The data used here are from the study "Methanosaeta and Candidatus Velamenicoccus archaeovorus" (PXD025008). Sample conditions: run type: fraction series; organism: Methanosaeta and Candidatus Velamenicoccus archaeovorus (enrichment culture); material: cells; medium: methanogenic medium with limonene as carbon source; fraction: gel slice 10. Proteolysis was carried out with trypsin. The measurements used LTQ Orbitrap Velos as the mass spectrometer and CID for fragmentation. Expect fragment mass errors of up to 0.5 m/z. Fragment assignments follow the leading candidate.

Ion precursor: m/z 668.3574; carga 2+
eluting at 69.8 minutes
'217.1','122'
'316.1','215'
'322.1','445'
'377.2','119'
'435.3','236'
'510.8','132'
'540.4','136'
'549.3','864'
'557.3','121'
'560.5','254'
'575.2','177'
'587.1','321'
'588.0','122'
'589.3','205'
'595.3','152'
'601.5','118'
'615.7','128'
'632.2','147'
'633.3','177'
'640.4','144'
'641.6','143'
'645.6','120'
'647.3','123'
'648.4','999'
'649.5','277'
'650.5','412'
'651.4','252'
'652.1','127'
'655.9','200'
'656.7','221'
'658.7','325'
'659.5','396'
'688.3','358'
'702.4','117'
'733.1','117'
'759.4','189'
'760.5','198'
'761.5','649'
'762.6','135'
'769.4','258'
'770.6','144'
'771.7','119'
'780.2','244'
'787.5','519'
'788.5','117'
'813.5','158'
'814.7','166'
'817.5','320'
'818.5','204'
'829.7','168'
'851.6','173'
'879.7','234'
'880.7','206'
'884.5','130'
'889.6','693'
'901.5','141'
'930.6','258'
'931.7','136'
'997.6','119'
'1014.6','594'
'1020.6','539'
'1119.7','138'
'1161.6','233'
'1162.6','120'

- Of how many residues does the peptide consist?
  Residues: 11.

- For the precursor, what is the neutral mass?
  The neutral mass is 1334.700 Da, from (m/z − 1.00728) × 2.

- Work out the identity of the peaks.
  - 322.1: y2 +FR
- 435.3: y3 +I
- 549.3: y4 +N
- 648.4: y5 +V
- 761.5: y6 +I
- 889.6: y7 +Q
- 1020.6: y8 +M
- 510.8: y8^2
- 1119.7: y9 +V
- 560.5: y9^2
- 217.1: b2 +SE
- 316.1: b3 +V
- 575.2: b5 +MQ
- 688.3: b6 +I
- 787.5: b7 +V
- 901.5: b8 +N
- 1014.6: b9 +I
- 1161.6: b10 +F
- 557.3: b5-H2O
- 769.4: b7-H2O
- 884.5: b8-NH3
- 997.6: b9-NH3
- 759.4: a7
- 659.5: parent-H2O^2
- 649.5: y5+i
- 762.6: y6+i
- 770.6: b7-H2O+i
- 788.5: b7+i
- 1162.6: b10+i

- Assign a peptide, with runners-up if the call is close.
  SEVMQIVNIFR, 0.99